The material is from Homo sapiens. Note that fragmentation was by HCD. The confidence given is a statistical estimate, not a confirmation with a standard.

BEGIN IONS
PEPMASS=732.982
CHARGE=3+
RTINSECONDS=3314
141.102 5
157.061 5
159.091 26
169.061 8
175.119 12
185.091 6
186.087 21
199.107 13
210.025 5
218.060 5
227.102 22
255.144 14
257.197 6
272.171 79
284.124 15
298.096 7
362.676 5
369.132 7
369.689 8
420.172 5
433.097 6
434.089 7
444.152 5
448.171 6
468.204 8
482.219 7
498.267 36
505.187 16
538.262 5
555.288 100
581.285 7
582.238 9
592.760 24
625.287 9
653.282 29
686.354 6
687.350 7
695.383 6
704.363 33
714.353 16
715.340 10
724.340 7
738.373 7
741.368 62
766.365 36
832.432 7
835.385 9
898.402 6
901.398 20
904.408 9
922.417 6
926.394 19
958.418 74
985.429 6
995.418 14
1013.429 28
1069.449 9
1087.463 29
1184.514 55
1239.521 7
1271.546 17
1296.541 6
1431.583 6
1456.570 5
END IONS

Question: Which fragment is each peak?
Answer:
175.119 y1 +R
272.171 y2 +P
498.267 y4 +PE
555.288 y5 +G
741.368 y6 +W
901.398 y7 +C[Carbamidomethyl]
958.418 y8 +G
1087.463 y9 +E
1184.514 y10 +P
592.760 y10++
1271.546 y11 +S
1431.583 y12 +C[Carbamidomethyl]
186.087 b2 +GQ
653.282 b6
766.365 b7 +L
926.394 b8 +C[Carbamidomethyl]
1013.429 b9 +S
1239.521 b11 +PE
1296.541 b12 +G
1456.570 b13 +C[Carbamidomethyl]
255.144 y2-NH3
538.262 y5-NH3
724.340 y6-NH3
362.676 y6-NH3++
1069.449 y9-H2O
169.061 b2-NH3
995.418 b9-H2O
625.287 a6
738.373 a7
898.402 a8
985.429 a9
185.091 int SP
199.107 int PE-CO
218.060 int GC[Carbamidomethyl]
227.102 int PE
284.124 int PEG
298.096 int C[Carbamidomethyl]H
369.132 int C[Carbamidomethyl]HA
444.152 int PEGC[Carbamidomethyl]
468.204 int VC[Carbamidomethyl]HA
482.219 int C[Carbamidomethyl]HAL
159.091 Imm-W

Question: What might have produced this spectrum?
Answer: GQVC[Carbamidomethyl]HALC[Carbamidomethyl]SPEGC[Carbamidomethyl]WGPEPR
Conf.: firm, 99%
Alternative assignments: none in contention

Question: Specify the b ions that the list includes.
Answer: b2, b6, b7, b8, b9, b11, b12 and b13.